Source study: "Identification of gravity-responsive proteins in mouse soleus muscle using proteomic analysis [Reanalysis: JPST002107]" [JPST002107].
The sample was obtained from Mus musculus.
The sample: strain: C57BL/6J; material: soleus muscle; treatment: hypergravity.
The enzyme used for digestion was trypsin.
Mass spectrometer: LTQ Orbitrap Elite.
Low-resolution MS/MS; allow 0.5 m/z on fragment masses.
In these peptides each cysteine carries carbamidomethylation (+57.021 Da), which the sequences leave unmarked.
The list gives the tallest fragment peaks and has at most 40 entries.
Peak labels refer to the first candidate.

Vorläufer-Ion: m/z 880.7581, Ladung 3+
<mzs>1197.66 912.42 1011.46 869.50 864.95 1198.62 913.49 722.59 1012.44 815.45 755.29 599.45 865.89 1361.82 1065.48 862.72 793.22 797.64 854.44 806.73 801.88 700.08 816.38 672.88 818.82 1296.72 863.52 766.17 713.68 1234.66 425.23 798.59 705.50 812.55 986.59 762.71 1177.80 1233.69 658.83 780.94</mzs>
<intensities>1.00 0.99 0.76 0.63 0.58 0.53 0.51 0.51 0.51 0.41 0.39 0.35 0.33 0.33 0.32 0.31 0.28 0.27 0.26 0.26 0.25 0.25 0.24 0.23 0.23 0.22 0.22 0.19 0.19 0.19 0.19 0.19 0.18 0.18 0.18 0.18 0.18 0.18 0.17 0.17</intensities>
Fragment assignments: 425.23 -> y3, 912.42 -> y7, 1011.46 -> y8, 1197.66 -> y9, 599.45 -> y9(2+), 1296.72 -> y10, 705.50 -> y11(2+), 755.29 -> b6, 869.50 -> b7, 672.88 -> b11(2+), 722.59 -> b12(2+), 815.45 -> b13(2+), 864.95 -> b14(2+), 986.59 -> b16(2+), 1233.69 -> b20(2+), 913.49 -> y7 M+1, 1012.44 -> y8 M+1, 1198.62 -> y9 M+1
ID: GIW[Dioxidation]HNDNKSFLVWVNEEDHLR
Match confidence: moderate